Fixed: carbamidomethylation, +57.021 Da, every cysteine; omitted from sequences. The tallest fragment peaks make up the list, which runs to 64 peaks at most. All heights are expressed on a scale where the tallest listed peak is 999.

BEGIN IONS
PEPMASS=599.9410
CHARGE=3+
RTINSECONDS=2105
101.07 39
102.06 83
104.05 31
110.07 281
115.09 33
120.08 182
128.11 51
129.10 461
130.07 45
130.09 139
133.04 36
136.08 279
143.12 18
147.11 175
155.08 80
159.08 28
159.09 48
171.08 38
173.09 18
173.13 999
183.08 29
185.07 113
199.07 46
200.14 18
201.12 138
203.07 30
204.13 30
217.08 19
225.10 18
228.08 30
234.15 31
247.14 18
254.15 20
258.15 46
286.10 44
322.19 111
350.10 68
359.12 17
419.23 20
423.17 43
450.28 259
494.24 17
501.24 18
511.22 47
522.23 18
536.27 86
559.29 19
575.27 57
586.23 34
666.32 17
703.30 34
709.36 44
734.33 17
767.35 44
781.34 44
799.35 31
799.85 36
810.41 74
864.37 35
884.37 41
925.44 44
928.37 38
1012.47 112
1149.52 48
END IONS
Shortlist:
- SLSDM[+15.9949]VHSDTSGDFRK (99%)
Monoisotopic mass: 1796.7999 Da | Precursor error: +0.7 ppm | Intensity explained: 65% | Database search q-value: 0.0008 | Source protein: Annexin A13 (Anxa13, Q99JG3) | Position in protein: 295-310
Matched peaks: {"immonium M": 104.05, "immonium H": 110.07, "immonium F": 120.08, "y1-H2O+": 129.10, "y1-NH3+": 130.09, "y1+": 147.11, "a2+": 173.13, "internal DT-H2O": 199.07, "b2+": 201.12, "internal SD": 203.07, "internal DT": 217.08, "internal HS": 225.10, "internal SDM[+15.9949]": 350.10, "y3+": 450.28, "y10++": 575.27, "y6+": 709.36, "y14-CH4SO++": 767.35, "y14++": 799.35, "y14++ isotope": 799.85, "y7+": 810.41, "y8+": 925.44, "y9+": 1012.47, "y10+": 1149.52}

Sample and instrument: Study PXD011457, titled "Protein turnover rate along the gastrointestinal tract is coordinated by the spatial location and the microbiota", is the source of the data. In terms of species, the sample is from Mus musculus. Sample conditions: fraction: SAX fraction pH 3. Enzymatic digestion was performed using trypsin. The data were collected using HCD fragmentation.